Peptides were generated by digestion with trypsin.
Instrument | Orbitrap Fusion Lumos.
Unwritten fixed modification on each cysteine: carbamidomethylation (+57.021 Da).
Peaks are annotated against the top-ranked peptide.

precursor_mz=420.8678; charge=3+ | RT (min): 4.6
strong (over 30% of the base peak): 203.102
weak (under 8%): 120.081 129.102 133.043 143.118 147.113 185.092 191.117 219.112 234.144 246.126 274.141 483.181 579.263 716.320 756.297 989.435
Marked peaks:
147.113  y(1)
234.144  y(2)
579.263  y(5)
716.320  y(6)
989.435  y(8)
129.102  y(1)-H2O
133.043  imm C(cam)
Best candidate: TGICIHETDSK
Certainty: very likely
Formula: C51H85N15O20S
Monoisotopic mass: 1259.5816 Da
Precursor error: -0.0 ppm
Matched intensity: 11%
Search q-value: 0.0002
Order not fixed by the main ion series: T1-I3, C4-I5, E7-D9